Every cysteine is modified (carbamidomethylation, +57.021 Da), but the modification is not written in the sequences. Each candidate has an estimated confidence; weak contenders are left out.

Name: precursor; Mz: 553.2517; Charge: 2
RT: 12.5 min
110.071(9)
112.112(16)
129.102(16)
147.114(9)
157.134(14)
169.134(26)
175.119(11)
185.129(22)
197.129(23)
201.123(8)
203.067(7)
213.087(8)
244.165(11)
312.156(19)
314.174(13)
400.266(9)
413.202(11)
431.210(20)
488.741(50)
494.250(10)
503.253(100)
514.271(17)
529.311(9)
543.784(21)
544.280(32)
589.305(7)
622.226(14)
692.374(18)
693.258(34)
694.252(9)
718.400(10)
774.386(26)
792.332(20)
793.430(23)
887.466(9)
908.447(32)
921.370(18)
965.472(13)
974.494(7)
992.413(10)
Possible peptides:
  LAEVACGDDR, 99%
Explained intensity: 21% | Bond coverage: 6 of 9 | Protein match: 14-3-3 protein theta (Ywhaq, P68254) | Protein's organism: Mus musculus | Precursor neutral mass: 1104.489 Da | Cleavage: one end was not made by the enzyme | Order not shown by the fragments: C6-D9
Peak labels: 175.119 = y1, 622.226 = y5, 693.258 = y6, 792.332 = y7, 921.370 = y8, 992.413 = y9, 185.129 = b2, 314.174 = b3, 157.134 = a2

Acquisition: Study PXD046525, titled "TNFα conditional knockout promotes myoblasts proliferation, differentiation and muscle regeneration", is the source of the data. Source organism: Mus musculus. Sample details: material: primary myoblasts; genotype: floxed control (Tnf flox); time: 2 days differentiation; extract: cytoplasmic protein fraction. The proteins were cleaved with trypsin. The mass spectrometer used was Orbitrap Exploris 480, with HCD as the fragmentation method.